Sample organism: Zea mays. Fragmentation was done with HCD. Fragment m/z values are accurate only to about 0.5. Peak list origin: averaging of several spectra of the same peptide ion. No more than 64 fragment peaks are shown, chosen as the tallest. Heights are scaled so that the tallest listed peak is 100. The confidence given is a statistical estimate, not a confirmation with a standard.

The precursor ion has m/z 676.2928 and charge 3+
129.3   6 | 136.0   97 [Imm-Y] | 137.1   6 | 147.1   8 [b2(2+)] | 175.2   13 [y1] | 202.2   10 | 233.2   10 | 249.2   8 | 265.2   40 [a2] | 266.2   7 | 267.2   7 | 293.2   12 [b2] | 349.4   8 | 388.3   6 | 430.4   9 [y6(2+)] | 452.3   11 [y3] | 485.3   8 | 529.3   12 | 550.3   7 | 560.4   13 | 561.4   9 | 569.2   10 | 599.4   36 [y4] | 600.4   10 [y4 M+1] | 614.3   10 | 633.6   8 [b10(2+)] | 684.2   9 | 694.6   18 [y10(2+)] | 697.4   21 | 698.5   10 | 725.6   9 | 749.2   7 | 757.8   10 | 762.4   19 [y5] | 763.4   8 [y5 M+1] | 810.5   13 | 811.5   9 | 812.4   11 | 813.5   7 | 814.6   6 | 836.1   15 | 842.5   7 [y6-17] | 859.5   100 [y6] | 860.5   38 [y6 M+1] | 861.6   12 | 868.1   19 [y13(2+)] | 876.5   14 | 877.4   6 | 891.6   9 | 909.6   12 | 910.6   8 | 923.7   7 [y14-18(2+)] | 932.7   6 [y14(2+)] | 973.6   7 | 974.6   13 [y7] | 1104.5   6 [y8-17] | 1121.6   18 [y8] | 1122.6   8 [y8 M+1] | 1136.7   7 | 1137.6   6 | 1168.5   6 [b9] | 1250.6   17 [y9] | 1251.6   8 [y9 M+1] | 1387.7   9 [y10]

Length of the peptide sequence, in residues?
The peptide has 15 residues.

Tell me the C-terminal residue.
That is arginine (R).

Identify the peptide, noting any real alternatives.
  YESM(ox)IHEFDPYFNYR (0.99)

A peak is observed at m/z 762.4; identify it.
The ion observed at m/z 762.4 is y5. It represents the last 5 residues (YFNYR), charge 1+.

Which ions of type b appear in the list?
b2, b9 and b10.